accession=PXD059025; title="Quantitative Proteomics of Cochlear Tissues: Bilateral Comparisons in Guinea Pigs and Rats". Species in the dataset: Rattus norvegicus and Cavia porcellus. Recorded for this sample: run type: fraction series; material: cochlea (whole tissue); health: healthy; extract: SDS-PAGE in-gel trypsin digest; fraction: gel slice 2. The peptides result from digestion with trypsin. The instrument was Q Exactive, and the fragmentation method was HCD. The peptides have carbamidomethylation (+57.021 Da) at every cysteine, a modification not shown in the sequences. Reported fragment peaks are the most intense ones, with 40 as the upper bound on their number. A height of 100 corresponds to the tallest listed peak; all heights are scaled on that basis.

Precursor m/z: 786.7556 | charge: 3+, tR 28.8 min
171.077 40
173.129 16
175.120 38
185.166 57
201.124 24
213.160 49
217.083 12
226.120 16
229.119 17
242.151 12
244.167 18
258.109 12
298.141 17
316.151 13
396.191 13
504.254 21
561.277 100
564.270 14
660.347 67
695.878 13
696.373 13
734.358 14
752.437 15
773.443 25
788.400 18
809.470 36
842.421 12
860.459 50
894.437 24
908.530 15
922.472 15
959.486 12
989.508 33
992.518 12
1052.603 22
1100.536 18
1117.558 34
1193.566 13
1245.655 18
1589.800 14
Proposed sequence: IVVESIQDTQKQESIVGGGTNR, probability 0.99
Mods: none | Formula: C98H168N30O37 | Calculated mass: 2357.2187 Da | Mass error: +11.1 ppm | Backbone bonds with an ion: 11 of 21 | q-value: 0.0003 | Organism: Cavia porcellus | Residues the ladder does not order: I1-V2, V3-E4, S5-Q7, D8-Q10, S14-I15, G18-N21
Fragment matches: y1 (175.120); y5 (504.254); y6 (561.277); y7 (660.347); y9 (860.459); y10 (989.508); y11 (1117.558); y12 (1245.655); y15 (1589.800); y18++ (959.486); b2 (213.160); y11-NH3 (1100.536); a2 (185.166); internal SI-CO (173.129); internal SI (201.124); internal ES (217.083); internal VE (229.119); internal IQ (242.151); internal QE (258.109); internal VES-H2O (298.141); internal VES (316.151)